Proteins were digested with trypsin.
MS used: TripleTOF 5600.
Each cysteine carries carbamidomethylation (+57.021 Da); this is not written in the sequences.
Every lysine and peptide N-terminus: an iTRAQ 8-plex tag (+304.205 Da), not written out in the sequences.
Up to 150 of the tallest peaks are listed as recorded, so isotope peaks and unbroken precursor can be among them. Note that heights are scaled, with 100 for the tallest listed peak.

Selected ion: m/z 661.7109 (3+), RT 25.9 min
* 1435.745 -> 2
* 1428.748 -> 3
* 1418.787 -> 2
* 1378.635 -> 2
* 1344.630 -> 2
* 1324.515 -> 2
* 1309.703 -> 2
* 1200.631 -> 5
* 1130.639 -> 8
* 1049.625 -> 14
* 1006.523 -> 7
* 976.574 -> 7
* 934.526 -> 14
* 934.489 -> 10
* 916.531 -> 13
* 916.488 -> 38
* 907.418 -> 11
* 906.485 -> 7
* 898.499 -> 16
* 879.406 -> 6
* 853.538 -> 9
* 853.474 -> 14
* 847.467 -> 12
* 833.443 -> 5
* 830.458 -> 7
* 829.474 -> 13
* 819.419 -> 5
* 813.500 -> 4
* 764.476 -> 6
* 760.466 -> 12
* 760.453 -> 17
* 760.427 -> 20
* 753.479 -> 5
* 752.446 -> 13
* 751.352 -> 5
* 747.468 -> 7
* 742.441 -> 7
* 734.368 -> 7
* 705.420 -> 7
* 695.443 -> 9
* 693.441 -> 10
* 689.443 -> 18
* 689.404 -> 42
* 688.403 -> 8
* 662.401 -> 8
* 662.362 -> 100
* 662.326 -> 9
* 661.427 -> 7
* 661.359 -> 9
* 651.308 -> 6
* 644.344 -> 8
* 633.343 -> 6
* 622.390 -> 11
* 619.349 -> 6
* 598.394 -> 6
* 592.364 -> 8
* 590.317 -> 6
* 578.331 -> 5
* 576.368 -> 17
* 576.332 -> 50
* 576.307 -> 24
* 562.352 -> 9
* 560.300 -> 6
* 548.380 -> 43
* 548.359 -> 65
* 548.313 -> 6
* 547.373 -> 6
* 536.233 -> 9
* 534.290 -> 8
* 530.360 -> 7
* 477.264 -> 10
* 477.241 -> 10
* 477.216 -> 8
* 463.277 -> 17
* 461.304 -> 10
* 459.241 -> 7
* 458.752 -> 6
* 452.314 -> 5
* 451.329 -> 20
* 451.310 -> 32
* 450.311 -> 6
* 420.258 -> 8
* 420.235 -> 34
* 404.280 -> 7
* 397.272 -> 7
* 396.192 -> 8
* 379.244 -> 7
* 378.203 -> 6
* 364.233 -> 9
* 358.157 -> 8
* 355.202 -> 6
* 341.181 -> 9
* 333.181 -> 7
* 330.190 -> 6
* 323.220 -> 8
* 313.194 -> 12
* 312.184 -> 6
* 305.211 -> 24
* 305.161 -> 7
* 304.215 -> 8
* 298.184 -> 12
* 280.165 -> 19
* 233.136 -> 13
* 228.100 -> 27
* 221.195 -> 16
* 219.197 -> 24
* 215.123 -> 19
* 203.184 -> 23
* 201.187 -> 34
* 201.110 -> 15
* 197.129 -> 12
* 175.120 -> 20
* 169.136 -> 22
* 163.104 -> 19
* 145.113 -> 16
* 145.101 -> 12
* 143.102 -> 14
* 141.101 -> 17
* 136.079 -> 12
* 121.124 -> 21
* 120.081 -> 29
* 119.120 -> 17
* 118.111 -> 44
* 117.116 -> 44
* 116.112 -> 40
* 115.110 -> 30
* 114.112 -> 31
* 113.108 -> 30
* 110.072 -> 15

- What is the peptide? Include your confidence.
  N(+0.98)GVIASSPVTGFPK (prob. 0.99)

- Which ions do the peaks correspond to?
  451.310 y1; 548.380 y2; 695.443 y3; 752.446 y4; 1049.625 y7; 420.235 b1; 477.264 b2; 576.332 b3; 689.404 b4; 760.453 b5; 847.467 b6; 934.526 b7; 1130.639 b9; 530.360 y2-H2O; 742.441 b5-H2O; 829.474 b6-H2O; 830.458 b6-NH3; 916.488 b7-H2O; 305.211 whole tag; 113.108 tag reporter; 114.112 tag reporter; 115.110 tag reporter; 116.112 tag reporter; 117.116 tag reporter; 118.111 tag reporter; 119.120 tag reporter; 452.314 y1 isotope

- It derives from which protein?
  Probable 6-phosphogluconolactonase (Ahy_B04g073731, A0A444ZRH0), residues 134 to 147.

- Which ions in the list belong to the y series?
  y1, y2, y3, y4 and y7.

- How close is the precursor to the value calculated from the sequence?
  theoretical_mz=661.7172; error=-9.5 ppm.